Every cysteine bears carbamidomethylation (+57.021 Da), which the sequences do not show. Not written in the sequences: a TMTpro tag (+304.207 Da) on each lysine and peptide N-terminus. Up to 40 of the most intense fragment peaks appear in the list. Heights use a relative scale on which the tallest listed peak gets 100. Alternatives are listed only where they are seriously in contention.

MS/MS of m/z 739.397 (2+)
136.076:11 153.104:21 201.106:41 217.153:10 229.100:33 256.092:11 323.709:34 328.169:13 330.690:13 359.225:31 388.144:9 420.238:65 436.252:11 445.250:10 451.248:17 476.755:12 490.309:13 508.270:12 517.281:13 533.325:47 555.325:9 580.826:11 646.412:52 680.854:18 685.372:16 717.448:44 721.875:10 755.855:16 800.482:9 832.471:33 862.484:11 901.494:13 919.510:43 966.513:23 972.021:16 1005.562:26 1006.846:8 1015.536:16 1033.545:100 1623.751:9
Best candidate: DLIADSNPMVV
Posterior probability: 99%
Mods: only the fixed ones; Molecular formula: C58[13C]7H109N13[15N]2O21S; Intensity explained: 58%; Cleavages seen: 8 of 10; From protein: AP-2 complex subunit beta (AP2B1, P63010); Position in protein: 167-177; Taxon: Homo sapiens; Precursor neutral mass: 1476.779 Da; Termini: one end was not made by the enzyme
Peak assignments: b(7) 1033.545 | b(1) 420.238 | b(3) 646.412 | b(2) 533.325 | b(4) 717.448 | b(6) 919.510 | internal-PM-CO 201.106 | internal-PM 229.100 | b(5) 832.471 | b(7)-H2O 1015.536 | b(6)-H2O 901.494 | internal-PMV 328.169 | y(4) 445.250 | y(2) 217.153 | internal-ADSN 388.144

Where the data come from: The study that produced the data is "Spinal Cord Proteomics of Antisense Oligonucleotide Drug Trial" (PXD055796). The sample was obtained from Homo sapiens. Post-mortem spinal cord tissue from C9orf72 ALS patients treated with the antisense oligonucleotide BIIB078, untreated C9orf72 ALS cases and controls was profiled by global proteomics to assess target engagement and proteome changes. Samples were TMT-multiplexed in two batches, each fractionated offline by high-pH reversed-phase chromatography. Sample details: run type: fraction series; material: spinal cord tissue; extract: high-pH reversed-phase peptide fraction; fraction: 60. Proteins were digested with trypsin. MS/MS on Orbitrap Astral, fragmentation by HCD.